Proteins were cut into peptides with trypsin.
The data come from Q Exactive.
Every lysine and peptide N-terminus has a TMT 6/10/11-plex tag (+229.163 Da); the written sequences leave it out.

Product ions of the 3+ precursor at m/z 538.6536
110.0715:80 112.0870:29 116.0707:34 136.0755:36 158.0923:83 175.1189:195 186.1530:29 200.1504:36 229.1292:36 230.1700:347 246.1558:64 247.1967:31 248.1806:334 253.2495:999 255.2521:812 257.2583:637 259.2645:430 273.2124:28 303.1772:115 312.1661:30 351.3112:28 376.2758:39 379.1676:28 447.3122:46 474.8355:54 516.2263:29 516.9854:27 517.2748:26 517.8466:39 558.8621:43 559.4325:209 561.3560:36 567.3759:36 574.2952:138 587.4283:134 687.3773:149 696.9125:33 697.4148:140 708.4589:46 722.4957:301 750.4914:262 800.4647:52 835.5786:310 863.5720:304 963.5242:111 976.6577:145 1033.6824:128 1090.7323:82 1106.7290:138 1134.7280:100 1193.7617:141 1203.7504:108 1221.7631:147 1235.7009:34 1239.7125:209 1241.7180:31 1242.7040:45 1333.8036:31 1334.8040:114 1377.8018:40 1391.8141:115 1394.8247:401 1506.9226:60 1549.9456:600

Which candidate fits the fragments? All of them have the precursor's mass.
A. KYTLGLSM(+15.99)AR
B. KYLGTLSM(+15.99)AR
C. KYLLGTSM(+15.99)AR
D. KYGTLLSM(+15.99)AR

Option C: KYLLGTSM(+15.99)AR.

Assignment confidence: secure, 99%
Interpreted peaks: 112.0870 [imm. R-NH3], 136.0755 [imm. Y], 158.0923 [y1-NH3], 175.1189 [y1], 229.1292 [y2-NH3], 230.1700 [tag ion], 246.1558 [y2], 517.2748 [y5-CH4SO], 558.8621 [b6-H2O²⁺], 559.4325 [a1], 574.2952 [y6-CH4SO], 587.4283 [b1], 687.3773 [y7-CH4SO], 722.4957 [a2], 750.4914 [b2], 800.4647 [y8-CH4SO], 835.5786 [a3], 863.5720 [b3], 963.5242 [y9-CH4SO], 976.6577 [b4], 1033.6824 [b5], 1106.7290 [a6], 1134.7280 [b6], 1193.7617 [a7], 1203.7504 [b7-H2O], 1221.7631 [b7]